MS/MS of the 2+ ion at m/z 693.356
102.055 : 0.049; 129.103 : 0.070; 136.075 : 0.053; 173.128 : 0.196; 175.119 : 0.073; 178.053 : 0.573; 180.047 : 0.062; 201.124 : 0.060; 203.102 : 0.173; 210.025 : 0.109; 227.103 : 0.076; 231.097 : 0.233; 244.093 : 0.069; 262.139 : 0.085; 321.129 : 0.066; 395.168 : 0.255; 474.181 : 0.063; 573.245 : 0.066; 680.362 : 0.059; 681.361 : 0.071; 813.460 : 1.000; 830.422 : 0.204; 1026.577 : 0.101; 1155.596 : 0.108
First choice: TEENVPEWLIR (prob. 0.99)
Modifications: none
Monoisotopic mass: 1384.6987 Da
Intensity explained: 52%
Backbone bonds with an ion: 5 of 10
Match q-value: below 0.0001
Taxon: Amycolatopsis mediterranei
Precursor neutral mass: 1384.697 Da
Stretches of unproven order: T1-E2, P6-I10
Annotated peaks:
102.06  immonium E
175.12  y1
203.10  a2
227.10  PE internal
231.10  b2
244.09  EN internal
474.18  b4
573.25  b5
813.46  y6
1026.58  y8
1155.60  y9

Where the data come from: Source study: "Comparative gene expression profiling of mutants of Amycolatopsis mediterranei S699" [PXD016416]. The analysed material came from Amycolatopsis mediterranei S699. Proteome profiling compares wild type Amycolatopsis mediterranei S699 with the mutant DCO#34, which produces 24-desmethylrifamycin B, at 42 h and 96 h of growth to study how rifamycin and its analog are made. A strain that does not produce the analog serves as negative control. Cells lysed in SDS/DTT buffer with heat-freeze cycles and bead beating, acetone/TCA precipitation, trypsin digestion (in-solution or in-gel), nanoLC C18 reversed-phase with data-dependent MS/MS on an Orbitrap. The sample: material: cells. Enzymatic digestion was performed using trypsin. The mass spectrometer used for acquisition was Q Exactive.